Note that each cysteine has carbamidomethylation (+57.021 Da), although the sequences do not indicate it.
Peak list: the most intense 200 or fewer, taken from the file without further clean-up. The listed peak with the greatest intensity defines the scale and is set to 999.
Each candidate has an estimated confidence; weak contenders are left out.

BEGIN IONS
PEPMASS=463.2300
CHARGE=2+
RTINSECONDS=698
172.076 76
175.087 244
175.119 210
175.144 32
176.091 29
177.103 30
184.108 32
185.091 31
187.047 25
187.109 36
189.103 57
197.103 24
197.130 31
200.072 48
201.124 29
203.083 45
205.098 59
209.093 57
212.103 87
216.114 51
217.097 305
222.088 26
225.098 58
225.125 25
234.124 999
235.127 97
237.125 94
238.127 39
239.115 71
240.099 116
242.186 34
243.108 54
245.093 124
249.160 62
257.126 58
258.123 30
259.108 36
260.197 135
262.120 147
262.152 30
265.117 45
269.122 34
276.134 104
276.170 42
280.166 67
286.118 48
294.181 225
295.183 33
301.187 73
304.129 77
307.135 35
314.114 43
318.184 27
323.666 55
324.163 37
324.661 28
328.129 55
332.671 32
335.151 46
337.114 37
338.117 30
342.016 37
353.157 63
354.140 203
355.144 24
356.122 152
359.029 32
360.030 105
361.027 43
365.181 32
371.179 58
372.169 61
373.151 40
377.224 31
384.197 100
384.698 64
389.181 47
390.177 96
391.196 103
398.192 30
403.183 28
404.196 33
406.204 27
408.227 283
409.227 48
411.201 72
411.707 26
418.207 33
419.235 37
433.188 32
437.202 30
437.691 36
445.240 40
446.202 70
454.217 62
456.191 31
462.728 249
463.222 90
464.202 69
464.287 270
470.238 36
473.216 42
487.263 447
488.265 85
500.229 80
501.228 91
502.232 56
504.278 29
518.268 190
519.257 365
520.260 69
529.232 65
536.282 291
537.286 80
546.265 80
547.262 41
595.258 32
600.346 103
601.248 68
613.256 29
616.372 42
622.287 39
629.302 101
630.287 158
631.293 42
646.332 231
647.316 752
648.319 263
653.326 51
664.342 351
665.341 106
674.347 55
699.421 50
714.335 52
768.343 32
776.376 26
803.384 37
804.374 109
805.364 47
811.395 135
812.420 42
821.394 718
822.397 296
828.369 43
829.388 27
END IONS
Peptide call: NFQQNFK
Confidence in the match: firm, 99%
Modified residues: none
Molecular formula: C42H60N12O12
Mass error: +0.1 ppm
Bond coverage: 5 of 6
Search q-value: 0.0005
Precursor neutral mass: 924.445 Da
Order taken from the database: F6-K7
Labelled peaks:
* 294.181 = y2
* 408.227 = y3
* 536.282 = y4
* 664.342 = y5
* 332.671 = y5 2+
* 811.395 = y6
* 406.204 = y6 2+
* 262.120 = b2
* 390.177 = b3
* 276.170 = y2-H2O
* 391.196 = y3-NH3
* 518.268 = y4-H2O
* 519.257 = y4-NH3
* 647.316 = y5-NH3
* 324.163 = y5-NH3 2+
* 245.093 = b2-NH3
* 372.169 = b3-H2O
* 373.151 = b3-NH3
* 500.229 = b4-H2O
* 234.124 = a2
* 454.217 = p-H2O 2+
* 404.196 = internal FQQ
* 235.127 = a2 isotope
* 295.183 = y2 isotope
* 409.227 = y3 isotope
* 520.260 = y4-NH3 isotope
* 537.286 = y4 isotope
* 648.319 = y5-NH3 isotope
* 665.341 = y5 isotope

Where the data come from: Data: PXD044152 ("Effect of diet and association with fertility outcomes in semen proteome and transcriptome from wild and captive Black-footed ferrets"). Species: Mustela nigripes. Semen from wild and captive black-footed ferrets kept on different diets (wild prairie dog diet, control horsemeat diet, vitamin E supplemented diet, carcass diet) was profiled by proteomics and transcriptomics to explore links between diet, captivity and fertility. For proteomics, semen from animals of the same diet group was pooled because protein amounts were small. Conditions of this sample: material: semen (pooled by diet group); method: C18 nanoLC 60 min, Orbitrap Exploris 480, data-dependent acquisition. Cleavage enzyme: trypsin.